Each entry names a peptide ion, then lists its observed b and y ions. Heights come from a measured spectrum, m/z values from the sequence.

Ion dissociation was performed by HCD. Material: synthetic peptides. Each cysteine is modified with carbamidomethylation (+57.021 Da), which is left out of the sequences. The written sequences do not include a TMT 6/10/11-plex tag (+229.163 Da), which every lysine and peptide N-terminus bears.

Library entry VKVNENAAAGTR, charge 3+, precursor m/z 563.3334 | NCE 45
-----
175.119; 999 y1
571.850; 659 b6^2
514.829; 290 b5^2
329.239; 280 b1
607.369; 280 b7^2
343.752; 240 b2^2
660.342; 240 y7
475.262; 170 y5
546.299; 140 y6
903.428; 140 y9
393.286; 130 b3^2
404.225; 130 y4
450.308; 130 b4^2
1002.496; 130 y10
333.188; 100 y3
642.887; 100 b8^2
789.385; 100 y8
680.381; 90 y11^2
276.167; 40 y2
686.497; 40 b2
-----

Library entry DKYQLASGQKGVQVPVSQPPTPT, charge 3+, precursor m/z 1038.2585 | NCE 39
-----
217.118; 999 y2
512.271; 999 y5
1046.112; 589 b13^2
982.083; 240 b12^2
932.548; 230 b11^2
1095.646; 180 b14^2
904.038; 130 b10^2
345.197; 100 b1
993.577; 100 b4
497.292; 90 b4^2
318.166; 80 y3
415.219; 80 y4
702.455; 70 b2
1106.661; 70 b5
865.518; 60 b3
1177.698; 60 b6
553.834; 50 b5^2
589.353; 50 b6^2
1193.707; 30 b16^2
1237.223; 30 b17^2
1264.730; 30 b7
1449.810; 30 b9
632.869; 20 b7^2
725.409; 20 b9^2
1144.172; 20 b15^2
1301.252; 20 b18^2
1321.752; 20 b8
433.263; 10 b3^2
661.379; 10 b8^2
1936.070; 10 y17
-----

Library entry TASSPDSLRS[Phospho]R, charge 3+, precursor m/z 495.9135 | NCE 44
-----
489.287; 999 b3
175.119; 859 y1
576.319; 789 b4
402.255; 749 b2
331.218; 460 b1
788.399; 370 b6
-----

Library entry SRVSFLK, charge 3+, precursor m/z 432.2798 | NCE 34
-----
376.276; 999 y1
489.360; 739 y2
237.155; 320 b2^2
636.428; 160 y3
460.282; 150 b6^2
403.740; 120 b5^2
330.206; 110 b4^2
723.460; 110 y4
245.184; 60 y2^2
822.529; 50 y5
286.690; 30 b3^2
317.202; 30 b1
318.718; 30 y3^2
473.303; 20 b2
806.472; 20 b5
919.556; 20 b6
489.819; 10 y6^2
-----

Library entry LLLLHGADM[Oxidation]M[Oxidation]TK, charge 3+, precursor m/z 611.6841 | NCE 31
-----
682.506; 999 b4
531.829; 758 b8^2
438.797; 672 b6^2
410.286; 448 b5^2
477.323; 396 y2
569.422; 344 b3
376.276; 327 y1
474.316; 327 b7^2
605.347; 190 b9^2
624.359; 190 y3
456.338; 172 b2
819.565; 172 b5
343.254; 86 b1
576.273; 86 y8^2
771.394; 86 y4
507.743; 69 y7^2
1014.480; 69 y7
386.201; 52 y4^2
678.865; 52 b10^2
443.714; 34 y5^2
957.458; 34 y6
1062.651; 34 b8
312.683; 17 y3^2
745.899; 17 y11^2
876.587; 17 b6
947.624; 17 b7
-----

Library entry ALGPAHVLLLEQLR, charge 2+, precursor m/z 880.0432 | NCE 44
-----
301.207; 999 b1
639.403; 719 b5
175.119; 420 y1
414.291; 370 b2
471.313; 370 b3
438.269; 330 b7^2
416.262; 250 y3
776.462; 230 b6
884.556; 190 y7
983.625; 150 y8
1345.795; 150 y12
494.811; 130 b8^2
658.388; 100 y5
771.472; 100 y6
1120.684; 100 y9
1288.774; 100 y11
288.203; 80 y2
545.304; 80 y4
875.530; 80 b7
568.366; 60 b4
1458.879; 60 y13
551.353; 50 b9^2
988.614; 40 b8
1191.721; 40 y10
1101.698; 30 b9
672.416; 20 b11^2
-----

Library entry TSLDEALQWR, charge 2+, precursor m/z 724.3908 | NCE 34
-----
175.119; 999 y1
646.361; 835 b4
802.421; 725 y6
846.441; 588 b6
959.525; 383 b7
673.378; 356 y5
775.404; 356 b5
1087.583; 356 b8
331.218; 301 b1
1117.564; 301 y9
418.250; 192 b2
917.448; 150 y7
1273.663; 150 b9
361.198; 110 y2
531.334; 110 b3
1030.532; 96 y8
602.341; 82 y4
489.257; 68 y3
-----

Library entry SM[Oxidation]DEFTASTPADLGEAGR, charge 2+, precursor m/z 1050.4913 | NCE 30
-----
602.326; 999 y6
885.442; 320 y9
1521.718; 270 y15
1144.559; 210 y12
303.178; 190 y3
1392.675; 180 y14
579.265; 160 b3
1073.522; 160 y11
1245.607; 160 y13
986.490; 150 y10
1498.657; 120 b12
317.202; 100 b1
1215.540; 90 b9
175.119; 80 y1
489.242; 70 y5
708.307; 70 b4
1027.460; 70 b7
855.376; 60 b5
956.423; 60 b6
1114.492; 60 b8
1636.745; 60 y16
717.353; 50 y7
232.140; 40 y2
464.238; 30 b2
432.220; 20 y4
788.390; 20 y8
1383.630; 20 b11
1611.741; 20 b13
1797.805; 10 b15
1925.864; 10 b17
-----

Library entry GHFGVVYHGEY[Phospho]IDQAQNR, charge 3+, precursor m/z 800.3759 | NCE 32
-----
413.742; 999 b6^2
616.316; 989 y5
1273.521; 909 y10
364.208; 889 b5^2
705.794; 869 y11^2
826.477; 869 b6
989.541; 799 b7
727.409; 719 b5
563.803; 559 b8^2
314.674; 450 b4^2
731.343; 420 y6
656.835; 390 b10^2
778.350; 390 b11^2
175.119; 370 y1
488.258; 300 y4
787.325; 290 y12^2
592.314; 270 b9^2
628.340; 270 b4
424.251; 250 b2
1087.457; 250 y8
495.274; 240 b7^2
844.427; 230 y7
417.220; 190 y3
892.406; 160 b13^2
1410.580; 150 y11
571.319; 120 b3
1216.499; 120 y9
289.162; 100 y2
836.859; 90 y13^2
-----

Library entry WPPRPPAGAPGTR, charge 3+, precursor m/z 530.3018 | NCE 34
-----
587.328; 999 y12^2
823.442; 500 y9
383.732; 490 b4^2
416.250; 440 b1
412.225; 400 y9^2
175.119; 320 y1
580.332; 230 b9^2
707.893; 220 b12^2
726.389; 170 y8
629.337; 140 y7
657.369; 140 b11^2
558.299; 130 y6
363.698; 110 y8^2
513.302; 110 b2
516.303; 110 b7^2
430.241; 80 y4
538.802; 60 y11^2
544.814; 60 b8^2
766.456; 30 b4
215.624; 20 y4^2
490.275; 20 y10^2
-----

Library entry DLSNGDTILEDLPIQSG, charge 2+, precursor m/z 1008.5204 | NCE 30
-----
501.267; 999 y5
1515.774; 809 b12
1402.690; 739 b11
1045.536; 529 b8
291.130; 370 y3
1158.620; 300 b9
932.452; 250 b7
831.405; 200 b6
1287.663; 120 b10
614.351; 80 y6
458.281; 70 b2
345.197; 60 b1
659.356; 50 b4
-----

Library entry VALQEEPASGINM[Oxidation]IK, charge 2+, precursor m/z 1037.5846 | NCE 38
-----
400.276; 999 b2
329.239; 919 b1
376.276; 729 y1
513.360; 470 b3
899.504; 320 b6
641.418; 300 b4
770.461; 270 b5
489.360; 190 y2
996.556; 50 b7
1067.593; 40 b8
1175.666; 40 y9
1211.647; 40 b10
750.438; 30 y4
1154.625; 30 b9
636.395; 20 y3
1007.576; 20 y7
1324.731; 20 b11
920.544; 10 y6
-----

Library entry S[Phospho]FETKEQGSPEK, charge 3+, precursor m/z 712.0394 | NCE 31
-----
376.276; 999 y1
602.371; 799 y3
746.425; 370 y5
731.419; 330 y9^2
869.475; 300 y11^2
397.169; 270 b1
680.895; 270 y8^2
689.403; 230 y4
694.847; 170 b7^2
874.483; 140 y6
630.818; 130 b6^2
505.318; 120 y2
301.689; 90 y3^2
1003.526; 90 y7
795.941; 80 y10^2
566.296; 50 b5^2
723.358; 50 b8^2
673.280; 40 b3
-----

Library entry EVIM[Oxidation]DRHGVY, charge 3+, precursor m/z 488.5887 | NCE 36
-----
458.281; 999 b2
592.308; 876 b8^2
359.213; 427 b1
182.081; 415 y1
495.268; 370 b6^2
571.365; 326 b3
563.797; 157 b7^2
746.358; 90 y6
641.842; 79 b9^2
833.428; 79 b5
281.150; 56 y2
631.331; 56 y5
893.393; 34 y7
475.230; 22 y4
718.401; 22 b4
316.169; 11 y5^2
989.529; 11 b6
-----